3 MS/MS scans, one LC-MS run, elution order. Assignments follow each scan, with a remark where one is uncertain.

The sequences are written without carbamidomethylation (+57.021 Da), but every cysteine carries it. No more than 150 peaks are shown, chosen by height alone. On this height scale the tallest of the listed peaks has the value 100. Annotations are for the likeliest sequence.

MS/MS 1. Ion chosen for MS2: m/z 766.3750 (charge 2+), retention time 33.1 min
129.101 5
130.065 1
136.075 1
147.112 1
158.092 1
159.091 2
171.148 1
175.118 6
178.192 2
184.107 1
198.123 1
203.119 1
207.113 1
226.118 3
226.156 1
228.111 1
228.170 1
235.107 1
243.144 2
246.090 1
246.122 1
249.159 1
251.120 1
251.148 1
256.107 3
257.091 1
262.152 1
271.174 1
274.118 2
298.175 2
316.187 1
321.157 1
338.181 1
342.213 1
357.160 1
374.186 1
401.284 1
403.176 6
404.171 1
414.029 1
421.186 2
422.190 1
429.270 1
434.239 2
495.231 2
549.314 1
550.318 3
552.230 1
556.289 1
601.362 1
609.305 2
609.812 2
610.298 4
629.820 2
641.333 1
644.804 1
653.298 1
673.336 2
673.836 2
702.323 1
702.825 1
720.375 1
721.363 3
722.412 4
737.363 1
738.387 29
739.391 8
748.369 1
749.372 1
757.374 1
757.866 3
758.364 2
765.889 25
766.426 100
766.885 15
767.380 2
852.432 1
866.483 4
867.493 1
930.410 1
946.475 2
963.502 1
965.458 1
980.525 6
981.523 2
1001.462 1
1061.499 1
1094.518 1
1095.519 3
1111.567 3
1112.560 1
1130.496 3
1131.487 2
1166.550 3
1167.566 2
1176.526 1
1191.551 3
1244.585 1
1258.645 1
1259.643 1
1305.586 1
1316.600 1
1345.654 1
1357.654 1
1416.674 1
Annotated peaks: -
Interpretation: unassigned

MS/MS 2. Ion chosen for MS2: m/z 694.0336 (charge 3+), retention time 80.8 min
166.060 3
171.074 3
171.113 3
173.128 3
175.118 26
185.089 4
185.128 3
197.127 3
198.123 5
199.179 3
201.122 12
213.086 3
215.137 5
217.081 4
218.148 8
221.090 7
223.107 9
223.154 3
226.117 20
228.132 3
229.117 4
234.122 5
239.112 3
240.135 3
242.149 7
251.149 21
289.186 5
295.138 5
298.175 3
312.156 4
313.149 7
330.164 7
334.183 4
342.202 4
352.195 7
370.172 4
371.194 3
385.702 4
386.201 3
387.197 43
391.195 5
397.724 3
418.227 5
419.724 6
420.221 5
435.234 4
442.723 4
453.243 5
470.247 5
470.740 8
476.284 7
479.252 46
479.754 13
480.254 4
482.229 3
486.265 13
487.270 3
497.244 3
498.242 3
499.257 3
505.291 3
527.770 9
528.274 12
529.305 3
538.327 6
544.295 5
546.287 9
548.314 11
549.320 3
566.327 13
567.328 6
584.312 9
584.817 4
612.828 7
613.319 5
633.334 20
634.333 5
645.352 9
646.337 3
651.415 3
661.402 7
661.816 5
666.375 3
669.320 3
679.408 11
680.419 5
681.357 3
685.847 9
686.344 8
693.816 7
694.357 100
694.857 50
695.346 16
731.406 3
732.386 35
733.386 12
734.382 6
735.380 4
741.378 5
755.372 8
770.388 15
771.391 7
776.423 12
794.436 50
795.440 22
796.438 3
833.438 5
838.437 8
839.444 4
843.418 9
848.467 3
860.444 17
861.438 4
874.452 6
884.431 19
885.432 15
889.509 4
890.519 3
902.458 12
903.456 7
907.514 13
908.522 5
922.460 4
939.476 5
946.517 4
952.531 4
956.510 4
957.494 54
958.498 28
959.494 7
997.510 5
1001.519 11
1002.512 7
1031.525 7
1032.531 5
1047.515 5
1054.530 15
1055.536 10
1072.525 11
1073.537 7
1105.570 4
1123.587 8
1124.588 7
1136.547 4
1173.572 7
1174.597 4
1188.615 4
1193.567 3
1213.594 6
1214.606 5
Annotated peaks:
m/z 185.089: internal-DP-CO
m/z 197.127: internal-TL-H2O
m/z 198.123: internal-PQ-CO
m/z 201.122: y2-NH3
m/z 213.086: internal-DP
m/z 215.137: internal-TL
m/z 217.081: internal-TD
m/z 218.148: y2
m/z 223.154: a2
m/z 226.117: internal-PQ
m/z 228.132: internal-VQ
m/z 229.117: internal-LD
m/z 239.112: internal-HT
m/z 251.149: b2
m/z 289.186: y3
m/z 295.138: internal-PQS-H2O
m/z 312.156: internal-DIT-H2O
m/z 313.149: internal-PQS
m/z 330.164: internal-DIT
m/z 334.183: b3-H2O
m/z 342.202: internal-LLD
m/z 352.195: b3
m/z 397.724: b7++
m/z 418.227: y4
m/z 435.234: b4-H2O
m/z 453.243: b4
m/z 470.247: y9-H2O++
m/z 470.740: y9-NH3++
m/z 479.252: y9++
m/z 479.754: y9++ M+1
m/z 480.254: y9++ M+2
m/z 546.287: y5
m/z 548.314: b5-H2O
m/z 549.320: b5-H2O M+1
m/z 566.327: b5
m/z 567.328: b5 M+1
m/z 645.352: y6
m/z 651.415: a6
m/z 661.402: b6-H2O
m/z 669.320: internal-PQSVQQ(deam)
m/z 679.408: b6
m/z 732.386: y7
m/z 733.386: y7 M+1
m/z 734.382: y7 M+2
m/z 735.380: y7 M+3
m/z 776.423: b7-H2O
m/z 794.436: b7
m/z 795.440: b7 M+1
m/z 796.438: b7 M+2
m/z 843.418: y8-NH3
m/z 860.444: y8
m/z 889.509: b8-H2O
m/z 890.519: b8-H2O M+1
m/z 907.514: b8
m/z 908.522: b8 M+1
m/z 939.476: y9-H2O
m/z 957.494: y9
m/z 958.498: y9 M+1
m/z 959.494: y9 M+2
m/z 1072.525: y10
m/z 1073.537: y10 M+1
m/z 1105.570: b10-H2O
m/z 1123.587: b10
m/z 1124.588: b10 M+1
m/z 1173.572: y11
Interpretation: LHTTLLDITDPQSVQQ(deam)AAK, good, 90%; alternatively LHTTLLDITDPQSVQ(deam)QAAK, speculative, 5%
The peaks do not settle the modification site.
Chemical formula: C90H150N24O32
Calculated mass: 2079.0848 Da
Intensity explained: 47%
Bonds covered: 16 of 18
Protein match: Retinol dehydrogenase 5 (RDH5, Q92781)
Taxon: Homo sapiens

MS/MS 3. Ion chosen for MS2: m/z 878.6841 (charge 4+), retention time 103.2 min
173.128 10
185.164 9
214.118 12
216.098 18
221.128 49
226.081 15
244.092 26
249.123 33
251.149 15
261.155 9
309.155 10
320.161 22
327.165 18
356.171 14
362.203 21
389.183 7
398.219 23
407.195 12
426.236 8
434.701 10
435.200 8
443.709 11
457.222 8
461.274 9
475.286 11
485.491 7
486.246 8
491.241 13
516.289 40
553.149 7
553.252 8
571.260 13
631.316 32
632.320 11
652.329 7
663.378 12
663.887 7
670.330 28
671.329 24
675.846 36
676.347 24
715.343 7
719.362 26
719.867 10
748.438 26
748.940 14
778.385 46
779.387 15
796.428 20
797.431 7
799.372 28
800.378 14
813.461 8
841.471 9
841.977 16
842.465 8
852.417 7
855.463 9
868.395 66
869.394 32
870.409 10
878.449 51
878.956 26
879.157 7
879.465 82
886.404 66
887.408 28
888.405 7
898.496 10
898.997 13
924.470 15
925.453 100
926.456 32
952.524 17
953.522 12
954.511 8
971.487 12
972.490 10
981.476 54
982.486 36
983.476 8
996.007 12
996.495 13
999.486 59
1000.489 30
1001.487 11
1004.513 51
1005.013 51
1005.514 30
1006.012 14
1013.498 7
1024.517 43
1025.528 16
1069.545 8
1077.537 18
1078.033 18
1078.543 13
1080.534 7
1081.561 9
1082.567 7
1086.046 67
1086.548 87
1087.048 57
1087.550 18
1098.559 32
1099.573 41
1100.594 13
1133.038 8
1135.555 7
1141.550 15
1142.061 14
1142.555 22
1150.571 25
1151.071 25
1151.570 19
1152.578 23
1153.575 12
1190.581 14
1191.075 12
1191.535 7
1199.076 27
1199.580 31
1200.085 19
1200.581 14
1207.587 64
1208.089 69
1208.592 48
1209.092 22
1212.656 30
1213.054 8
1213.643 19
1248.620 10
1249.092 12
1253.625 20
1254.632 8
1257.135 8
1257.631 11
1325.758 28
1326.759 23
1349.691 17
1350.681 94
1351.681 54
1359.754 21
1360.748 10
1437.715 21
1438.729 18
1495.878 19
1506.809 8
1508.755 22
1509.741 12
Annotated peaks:
m/z 214.118: internal-NV
m/z 216.098: internal-TN
m/z 226.081: internal-NE-H2O
m/z 244.092: internal-NE
m/z 251.149: internal-HL
m/z 261.155: y2
m/z 356.171: b3
m/z 362.203: y3
m/z 434.701: b8-H2O++
m/z 435.200: b8-H2O++ M+1
m/z 443.709: b8++
m/z 457.222: b4
m/z 475.286: y4
m/z 491.241: b9-H2O++
m/z 553.252: b5-H2O
m/z 571.260: b5
m/z 663.378: y11++
m/z 670.330: b6
m/z 671.329: b6 M+1
m/z 748.438: y13++
m/z 748.940: y13++ M+1
m/z 796.428: y7
m/z 797.431: y7 M+1
m/z 799.372: b7
m/z 800.378: b7 M+1
m/z 841.471: y15++
m/z 841.977: y15++ M+1
m/z 868.395: b8-H2O
m/z 869.394: b8-H2O M+1
m/z 886.404: b8
m/z 887.408: b8 M+1
m/z 888.405: b8 M+2
m/z 898.496: y16++
m/z 898.997: y16++ M+1
m/z 952.524: y8
m/z 953.522: y8 M+1
m/z 971.487: a9
m/z 972.490: a9 M+1
m/z 981.476: b9-H2O
m/z 982.486: b9-H2O M+1
m/z 996.007: y18-NH3++
m/z 999.486: b9
m/z 1000.489: b9 M+1
m/z 1001.487: b9 M+2
m/z 1004.513: y18++
m/z 1005.013: y18++ M+1
m/z 1005.514: y18++ M+2
m/z 1006.012: y18++ M+3
m/z 1077.537: y19-NH3++
m/z 1078.033: y19-NH3++ M+1
m/z 1078.543: y19-NH3++ M+2
m/z 1080.534: b10-H2O
m/z 1086.046: y19++
m/z 1086.548: y19++ M+1
m/z 1087.048: y19++ M+2
m/z 1087.550: y19++ M+3
m/z 1098.559: b10
m/z 1141.550: y20-H2O++
m/z 1142.061: y20-H2O++ M+1
m/z 1142.555: y20-H2O++ M+2
m/z 1150.571: y20++
m/z 1151.071: y20++ M+1
m/z 1151.570: y20++ M+2
m/z 1199.076: y21-NH3++
m/z 1199.580: y21-NH3++ M+1
m/z 1200.085: y21-NH3++ M+2
m/z 1200.581: y21-NH3++ M+3
m/z 1207.587: y21++
m/z 1208.089: y21++ M+1
m/z 1208.592: y21++ M+2
m/z 1209.092: y21++ M+3
m/z 1248.620: y22-NH3++
m/z 1257.135: y22++
m/z 1257.631: y22++ M+1
m/z 1325.758: y11
m/z 1326.759: y11 M+1
m/z 1495.878: y13
Interpretation: FAHTNVESLVNEYD(-h2o)DNGEGIILFRPSHLTNK, tentative, 45%; alternatively FAHTNVESLVNEYDD(-h2o)NGEGIILFRPSHLTNK, tentative, 45%
The peaks do not settle the modification site.
Protein match: Protein disulfide-isomerase A3 (PDIA3, P30101)
Taxon: Homo sapiens

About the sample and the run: The sample was taken from Homo sapiens. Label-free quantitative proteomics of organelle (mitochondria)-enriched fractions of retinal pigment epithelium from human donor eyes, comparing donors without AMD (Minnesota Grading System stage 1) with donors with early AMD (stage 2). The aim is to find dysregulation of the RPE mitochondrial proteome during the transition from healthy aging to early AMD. Sample details: material: retinal pigment epithelium, organelle-enriched fraction; clinical group: early AMD (Minnesota Grading System stage 2). The proteins had been digested by trypsin. What were the spectra measured on? Orbitrap Fusion Lumos.